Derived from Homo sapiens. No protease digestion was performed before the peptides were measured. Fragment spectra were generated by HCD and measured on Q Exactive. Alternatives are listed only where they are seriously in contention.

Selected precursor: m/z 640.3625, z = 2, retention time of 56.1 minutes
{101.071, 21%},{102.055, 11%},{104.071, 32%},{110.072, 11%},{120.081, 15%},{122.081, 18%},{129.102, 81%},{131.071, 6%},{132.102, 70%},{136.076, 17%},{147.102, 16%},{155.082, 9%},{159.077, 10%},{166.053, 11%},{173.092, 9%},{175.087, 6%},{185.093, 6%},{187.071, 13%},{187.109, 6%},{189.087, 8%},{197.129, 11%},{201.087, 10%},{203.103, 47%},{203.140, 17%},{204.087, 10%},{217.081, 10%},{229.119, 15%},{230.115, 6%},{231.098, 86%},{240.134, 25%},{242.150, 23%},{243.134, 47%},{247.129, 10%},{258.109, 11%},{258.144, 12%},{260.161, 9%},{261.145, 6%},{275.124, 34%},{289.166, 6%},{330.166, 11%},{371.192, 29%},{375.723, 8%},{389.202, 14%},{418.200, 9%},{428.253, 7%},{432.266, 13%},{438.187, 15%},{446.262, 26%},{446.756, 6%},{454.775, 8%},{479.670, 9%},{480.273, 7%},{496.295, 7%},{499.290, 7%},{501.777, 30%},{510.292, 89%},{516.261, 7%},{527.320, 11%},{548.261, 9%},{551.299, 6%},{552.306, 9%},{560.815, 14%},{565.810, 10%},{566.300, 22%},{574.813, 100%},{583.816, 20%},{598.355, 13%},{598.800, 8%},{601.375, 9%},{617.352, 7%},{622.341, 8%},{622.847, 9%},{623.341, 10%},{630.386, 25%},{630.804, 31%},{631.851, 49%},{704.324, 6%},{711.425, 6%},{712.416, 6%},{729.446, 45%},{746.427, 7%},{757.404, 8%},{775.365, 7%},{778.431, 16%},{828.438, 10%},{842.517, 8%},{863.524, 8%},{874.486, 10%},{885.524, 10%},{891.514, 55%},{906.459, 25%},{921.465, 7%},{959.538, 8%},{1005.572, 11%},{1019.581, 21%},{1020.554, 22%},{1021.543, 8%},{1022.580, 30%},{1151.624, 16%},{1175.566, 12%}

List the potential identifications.
- KEHRNLLQEL [99%]

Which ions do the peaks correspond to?
immonium Q at 101.071 | immonium E at 102.055 | immonium H at 110.072 | y(1) at 132.102 | b(2)-H2O at 240.134 | y(2)-H2O at 243.134 | b(2) at 258.144 | y(2) at 261.145 | y(3)-H2O at 371.192 | y(3) at 389.202 | b(7)^2 at 446.262 | b(8)-NH3^2 at 501.777 | b(8)^2 at 510.292 | b(4) at 551.299 | b(9)-H2O^2 at 565.810 | b(9)-NH3^2 at 566.300 | b(9)^2 at 574.813 | y(5)-NH3 at 598.355 | parent-NH3^2 at 631.851 | b(6) at 778.431 | a(7) at 863.524 | b(7)-NH3 at 874.486 | y(7) at 885.524 | b(7) at 891.514 | b(8) at 1019.581 | y(8) at 1022.580 | y(9) at 1151.624

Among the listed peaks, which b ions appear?
b2, b4, b6, b7, b8 and b9.

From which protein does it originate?
Structural maintenance of chromosomes protein 4 (SMC4, Q9NTJ3), residues 988 to 997.

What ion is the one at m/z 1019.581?
That peak, m/z 1019.581, is b(8): the first 8 residues (KEHRNLLQ), charge 1+.

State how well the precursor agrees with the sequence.
The calculated m/z is 640.3595, so the error is +4.7 ppm.